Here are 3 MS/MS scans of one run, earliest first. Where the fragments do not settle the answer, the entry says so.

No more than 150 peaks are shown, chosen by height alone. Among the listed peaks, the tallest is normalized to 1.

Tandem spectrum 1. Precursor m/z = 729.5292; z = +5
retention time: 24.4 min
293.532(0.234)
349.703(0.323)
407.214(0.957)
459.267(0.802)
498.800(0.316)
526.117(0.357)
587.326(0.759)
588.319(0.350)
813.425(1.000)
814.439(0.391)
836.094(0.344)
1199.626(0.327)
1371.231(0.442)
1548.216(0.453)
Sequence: SPTPQN[+0.9840]QDGDTM[+15.9949]VEKGSDHSSDKSPSTPEQGVQR - speculative; SPTPQNQDGDTM[+15.9949]VEKGSDHSSDKSPSTPEQGVQR isolated at M+1 - speculative; SPTPQ[+0.9840]NQDGDTM[+15.9949]VEKGSDHSSDKSPSTPEQGVQR - speculative; SPTPQNQ[+0.9840]DGDTM[+15.9949]VEKGSDHSSDKSPSTPEQGVQR - speculative
Identified fragments, taking the likeliest candidate: 813.425 = y(7) | 407.214 = y(7) 2+ | 459.267 = y(4) | 587.326 = y(5)

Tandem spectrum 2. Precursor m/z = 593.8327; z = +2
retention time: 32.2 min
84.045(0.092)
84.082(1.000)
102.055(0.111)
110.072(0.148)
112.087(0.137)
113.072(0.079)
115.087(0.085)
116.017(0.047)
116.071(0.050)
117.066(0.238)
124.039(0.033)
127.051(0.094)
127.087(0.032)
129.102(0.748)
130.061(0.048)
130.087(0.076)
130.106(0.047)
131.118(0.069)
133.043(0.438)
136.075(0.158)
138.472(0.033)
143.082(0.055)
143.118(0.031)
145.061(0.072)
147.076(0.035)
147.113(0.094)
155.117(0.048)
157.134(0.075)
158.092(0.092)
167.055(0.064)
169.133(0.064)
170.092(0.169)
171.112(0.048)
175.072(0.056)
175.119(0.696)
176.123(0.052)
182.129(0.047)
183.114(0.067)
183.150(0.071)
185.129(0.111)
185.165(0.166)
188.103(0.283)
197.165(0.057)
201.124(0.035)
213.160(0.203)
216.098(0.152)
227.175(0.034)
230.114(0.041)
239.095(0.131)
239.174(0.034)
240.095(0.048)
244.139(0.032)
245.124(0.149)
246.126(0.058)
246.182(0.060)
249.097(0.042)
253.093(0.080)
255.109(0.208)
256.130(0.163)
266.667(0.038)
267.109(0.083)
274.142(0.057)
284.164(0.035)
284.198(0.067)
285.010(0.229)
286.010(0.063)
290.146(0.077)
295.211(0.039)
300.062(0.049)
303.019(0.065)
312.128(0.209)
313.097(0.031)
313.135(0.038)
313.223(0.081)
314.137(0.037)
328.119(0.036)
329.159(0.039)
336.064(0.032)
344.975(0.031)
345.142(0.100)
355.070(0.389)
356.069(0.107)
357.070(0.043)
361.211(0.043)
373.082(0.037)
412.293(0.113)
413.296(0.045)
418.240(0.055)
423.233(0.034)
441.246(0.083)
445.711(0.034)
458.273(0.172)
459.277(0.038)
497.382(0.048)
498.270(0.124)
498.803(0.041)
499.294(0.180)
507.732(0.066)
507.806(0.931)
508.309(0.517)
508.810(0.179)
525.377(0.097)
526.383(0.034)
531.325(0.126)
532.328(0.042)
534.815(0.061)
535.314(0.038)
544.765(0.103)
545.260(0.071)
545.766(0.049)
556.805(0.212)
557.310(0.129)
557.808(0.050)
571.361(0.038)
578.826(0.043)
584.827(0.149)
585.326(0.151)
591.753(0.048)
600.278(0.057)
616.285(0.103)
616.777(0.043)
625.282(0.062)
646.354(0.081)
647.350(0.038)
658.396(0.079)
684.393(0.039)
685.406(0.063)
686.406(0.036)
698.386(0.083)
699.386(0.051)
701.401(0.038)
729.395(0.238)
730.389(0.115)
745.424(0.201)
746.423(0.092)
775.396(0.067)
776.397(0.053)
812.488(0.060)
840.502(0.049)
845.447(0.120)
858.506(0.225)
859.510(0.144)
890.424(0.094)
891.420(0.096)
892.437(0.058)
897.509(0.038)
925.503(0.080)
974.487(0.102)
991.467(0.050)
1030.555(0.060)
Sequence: [+57.0215]-DRLSSLPVSR - tentative; D[+57.0215]RLSSLPVSR - speculative
Identified fragments, taking the likeliest candidate: 507.806 = y(9) 2+ | 175.119 = y(1) | 508.309 = y(9) 2+ 13C | 729.395 = b(6) | 858.506 = y(8) | 312.128 = b(2)-NH3 | 745.424 = y(7) | 499.294 = y(9)-NH3 2+ | 508.810 = y(9) 2+ 13C2 | 458.273 = y(4) | 585.326 = precursor-NH3 2+ | 584.827 = precursor-H2O 2+ | 245.124 = y(2)-NH3 | 859.510 = y(8) 13C | 112.087 = R-NH3 immonium | 498.270 = b(9)-NH3 2+ | 746.423 = y(7) 13C | 158.092 = y(1)-NH3 | 441.246 = y(4)-NH3 | 925.503 = b(8) | 658.396 = y(6) | 145.061 = a(1) | 246.126 = y(2)-NH3 13C | 176.123 = y(1) 13C | 840.502 = y(8)-H2O | 498.803 = y(9)-H2O 2+ | 329.159 = b(2) | 313.135 = b(2)-NH3 13C | 459.277 = y(4) 13C | 571.361 = y(5) | 244.139 = y(2)-H2O

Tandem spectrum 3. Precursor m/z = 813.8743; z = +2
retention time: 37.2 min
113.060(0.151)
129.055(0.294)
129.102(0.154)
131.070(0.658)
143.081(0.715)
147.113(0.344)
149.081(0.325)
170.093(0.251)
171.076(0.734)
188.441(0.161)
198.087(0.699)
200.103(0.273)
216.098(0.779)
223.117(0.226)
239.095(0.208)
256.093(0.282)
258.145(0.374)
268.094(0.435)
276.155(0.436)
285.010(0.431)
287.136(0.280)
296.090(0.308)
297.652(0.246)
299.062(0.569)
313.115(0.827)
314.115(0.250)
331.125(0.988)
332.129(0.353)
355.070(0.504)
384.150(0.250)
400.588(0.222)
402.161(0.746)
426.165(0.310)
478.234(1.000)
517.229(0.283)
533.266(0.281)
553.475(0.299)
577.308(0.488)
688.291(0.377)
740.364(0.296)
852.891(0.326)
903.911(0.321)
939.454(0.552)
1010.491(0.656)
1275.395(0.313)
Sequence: [+57.0215]-GTDASQAAQYVAMEK - fair
Identified fragments: 478.234 = y(4) | 331.125 = b(3) | 313.115 = b(3)-H2O | 216.098 = b(2) | 402.161 = b(4) | 143.081 = int. AA | 198.087 = b(2)-H2O | 1010.491 = y(9) | 939.454 = y(8) | 577.308 = y(5) | 276.155 = y(2) | 688.291 = b(7) | 258.145 = y(2)-H2O | 332.129 = int. AME | 147.113 = y(1) | 740.364 = y(6) | 287.136 = int. ASQ | 200.103 = int. QA | 314.115 = int. AME-H2O | 384.150 = b(4)-H2O | 129.102 = y(1)-H2O

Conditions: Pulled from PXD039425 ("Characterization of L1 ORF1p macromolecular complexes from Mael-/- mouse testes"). Biological source: Mus musculus. Recorded for this sample: strain: C57BL/6; material: testis extract; genotype: Mael knockout; time: 3 months of age; treatment: anti-ORF1p immunoprecipitation; extract: 300 mM KCl wash; rnase treatment: none. Protein digestion was performed with trypsin. The instrument in this experiment was Q Exactive; ions were fragmented by HCD.